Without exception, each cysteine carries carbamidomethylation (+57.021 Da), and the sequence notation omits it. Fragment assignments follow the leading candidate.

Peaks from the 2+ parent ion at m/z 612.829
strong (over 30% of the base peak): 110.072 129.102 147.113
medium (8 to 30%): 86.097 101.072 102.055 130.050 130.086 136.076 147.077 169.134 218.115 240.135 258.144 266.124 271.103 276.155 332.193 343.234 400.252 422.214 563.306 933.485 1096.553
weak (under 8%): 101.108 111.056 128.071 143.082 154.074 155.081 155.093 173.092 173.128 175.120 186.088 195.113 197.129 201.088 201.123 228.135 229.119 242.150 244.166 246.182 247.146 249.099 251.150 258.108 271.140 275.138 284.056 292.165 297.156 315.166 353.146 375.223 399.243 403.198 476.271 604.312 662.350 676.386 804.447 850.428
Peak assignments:
imm L/I	86.097
imm Q	101.072
a1	101.108
imm E	102.055
y1-18	129.102
y1-17	130.086
imm Y	136.076
y1	147.113
y2-18	258.144
b2-17	275.138
y2	276.155
b2	292.165
y3	375.223
b3-18	403.198
y4	476.271
y5	563.306
precursor-17^2	604.312
b5	662.350
y6	676.386
y7	804.447
b7	850.428
y8	933.485
y9	1096.553
Shortlist:
* KYEQLSTVEK 99%
Mods: none | Calculated mass: 1223.6398 Da | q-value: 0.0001 | Protein: DUF19 domain-containing protein (CELE_D1086.11, C6KRN4) | Protein positions: 85-94 | Protein's organism: Caenorhabditis elegans | Observed mass: 1223.643 Da | Stretches of unproven order: none

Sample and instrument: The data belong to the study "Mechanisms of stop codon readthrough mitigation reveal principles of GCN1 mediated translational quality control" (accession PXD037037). The study's record names Caenorhabditis elegans and Homo sapiens. Proteolytic enzyme: trypsin. Measured on Q Exactive HF (HCD).